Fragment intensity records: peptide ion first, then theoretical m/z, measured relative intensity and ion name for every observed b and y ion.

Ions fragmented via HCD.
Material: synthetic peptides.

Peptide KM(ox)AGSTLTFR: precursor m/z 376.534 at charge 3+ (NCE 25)
423.235:100 "y3"
592.276:26 "b6"
322.187:23 "y2"
536.319:20 "y4"
175.119:19 "y1"
491.228:7 "b5"
212.121:7 "y3²⁺"
404.196:5 "b4"
705.360:4 "b7"
268.663:3 "y4²⁺"
353.184:2 "b7²⁺"
637.367:2 "y5"
477.242:1 "b9²⁺"
276.138:1 "b2"
347.175:1 "b3"
852.457:1 "y8"
202.602:1 "b4²⁺"

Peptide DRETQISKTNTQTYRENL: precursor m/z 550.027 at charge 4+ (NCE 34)
630.284:100 "b5"
795.400:97 "y6"
132.102:67 "y1"
694.352:63 "y5"
743.368:37 "b6"
502.226:35 "b4"
587.297:28 "b10²⁺"
830.400:27 "b7"
531.289:24 "y4"
401.178:19 "b3"
684.349:16 "y11²⁺"
651.320:16 "b16³⁺"
637.820:16 "b11²⁺"
689.335:13 "b17³⁺"
727.865:12 "y12²⁺"
530.275:11 "b9²⁺"
923.458:10 "y7"
701.850:10 "b12²⁺"
958.495:10 "b8"
848.437:9 "y14²⁺"
620.302:9 "y10²⁺"
315.646:9 "b5²⁺"
272.135:7 "b2"
752.374:7 "b13²⁺"

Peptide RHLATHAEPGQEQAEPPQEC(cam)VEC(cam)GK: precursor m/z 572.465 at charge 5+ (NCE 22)
602.260:100 "y10²⁺"
599.807:60 "b11²⁺"
828.398:47 "b15²⁺"
443.222:32 "b12³⁺"
664.329:30 "b12²⁺"
509.587:27 "b14³⁺"
752.307:25 "y6"
881.349:23 "y7"
592.276:21 "y5"
485.908:21 "b13³⁺"
728.358:20 "b13²⁺"
493.208:18 "y4"
400.207:15 "b11³⁺"
535.778:15 "b10²⁺"
458.741:14 "b8²⁺"
763.877:12 "b14²⁺"
552.601:11 "b15³⁺"
702.300:9 "y12²⁺"
666.782:8 "y11²⁺"
766.329:8 "y13²⁺"
376.657:8 "y6²⁺"
364.165:8 "y3"
584.952:7 "b16³⁺"
553.734:7 "y9²⁺"
1203.513:6 "y10"
441.178:3 "y7²⁺"
703.003:3 "b19³⁺"
1106.460:3 "y9"
147.113:2 "y1"
204.134:2 "y2"

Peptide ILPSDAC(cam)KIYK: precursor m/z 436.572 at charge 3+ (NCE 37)
310.176:100 "y2"
147.113:92 "y1"
984.482:78 "y8"
227.175:50 "b2"
782.423:41 "y6"
897.450:34 "y7"
423.260:34 "y3"
551.355:29 "y4"
711.386:25 "y5"
541.271:25 "y9²⁺"
492.745:21 "y8²⁺"
391.715:15 "y6²⁺"
449.229:11 "y7²⁺"
356.197:6 "y5²⁺"
1081.535:2 "y9"